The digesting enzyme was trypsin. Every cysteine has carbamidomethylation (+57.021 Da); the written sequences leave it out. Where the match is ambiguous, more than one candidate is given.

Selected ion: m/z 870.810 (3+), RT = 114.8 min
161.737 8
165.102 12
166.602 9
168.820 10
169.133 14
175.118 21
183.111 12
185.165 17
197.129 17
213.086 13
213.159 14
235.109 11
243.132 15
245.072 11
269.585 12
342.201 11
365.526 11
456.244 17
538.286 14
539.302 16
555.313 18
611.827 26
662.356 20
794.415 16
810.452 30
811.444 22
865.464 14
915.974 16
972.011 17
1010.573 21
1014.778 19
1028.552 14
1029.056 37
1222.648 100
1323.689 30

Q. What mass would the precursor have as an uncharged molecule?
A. 2609.408 Da, i.e. (m/z − 1.00728) × 3.

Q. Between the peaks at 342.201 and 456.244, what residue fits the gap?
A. The residue mass of asparagine (N) is 114.043, which matches the gap of 114.043.

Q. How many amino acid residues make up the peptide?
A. The peptide has 23 residues.

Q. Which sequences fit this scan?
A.
1. VLENVLLLETYTPDSISALHNIR: 99%

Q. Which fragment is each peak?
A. 1222.648: y11+ | 810.452: y7+ | 1323.689: y12+ | 611.827: y11++ | 1010.573: y9+ | 175.118: y1+ | 662.356: y12++ | 555.313: b5+ | 972.011: y17++ | 185.165: a2+ | 456.244: b4+ | 539.302: y4+ | 243.132: int(LE) | 538.286: b5-NH3+ | 213.159: b2+ | 1028.552: y18++ | 213.086: int(PD) | 342.201: b3+

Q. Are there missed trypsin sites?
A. Missed sites: 0.

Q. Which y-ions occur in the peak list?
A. y1, y4, y7, y9, y11, y12, y17 and y18.

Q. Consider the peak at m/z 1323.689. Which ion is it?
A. The peak at m/z 1323.689 belongs to y12+, i.e. the last 12 residues (TPDSISALHNIR), charge 1+.

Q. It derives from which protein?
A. AUGMIN subunit 4 (AUG4, Q8GYM3), residues 338 to 360 (not unique: other genes encoding it, 3).